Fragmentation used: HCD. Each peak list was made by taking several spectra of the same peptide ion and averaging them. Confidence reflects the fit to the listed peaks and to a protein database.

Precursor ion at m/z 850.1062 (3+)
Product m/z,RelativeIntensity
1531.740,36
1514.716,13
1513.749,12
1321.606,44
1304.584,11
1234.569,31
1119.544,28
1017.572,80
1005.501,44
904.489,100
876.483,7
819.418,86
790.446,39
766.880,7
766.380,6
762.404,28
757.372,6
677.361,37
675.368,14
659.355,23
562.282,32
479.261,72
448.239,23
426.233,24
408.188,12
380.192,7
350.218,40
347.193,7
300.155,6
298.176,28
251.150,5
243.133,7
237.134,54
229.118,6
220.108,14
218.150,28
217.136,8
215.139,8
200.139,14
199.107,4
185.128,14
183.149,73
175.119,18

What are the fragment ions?
  218.150 y2
  347.193 y3
  448.239 y4
  562.282 y5
  675.368 y6
  762.404 y7
  819.418 y8
  1005.501 y9
  1119.544 y10
  1234.569 y11
  1321.606 y12
  1531.740 y14
  766.380 y14²⁺
  237.134 b2
  350.218 b3
  479.261 b4
  677.361 b6
  790.446 b7
  904.489 b8
  1017.572 b9
  200.139 y2-H2O
  1304.584 y12-NH3
  1514.716 y14-NH3
  757.372 y14-H2O²⁺
  659.355 b6-H2O
  876.483 a8
  199.107 int PT
  215.139 int TI
  243.133 int LE
  251.150 int HL
  298.176 int PLS
  380.192 int HLE
  426.233 int PTIN
  766.880 y14²⁺ iso1

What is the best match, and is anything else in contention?
#1 VHLEPTINLPLSN[Deamidated]NWGSINTEAK (prob. 0.85)
#2 VHLEPTINLPLSNN[Deamidated]WGSINTEAK (prob. 0.15)

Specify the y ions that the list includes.
y2, y3, y4, y5, y6, y7, y8, y9, y10, y11, y12 and y14.

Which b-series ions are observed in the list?
b2, b3, b4, b6, b7, b8 and b9.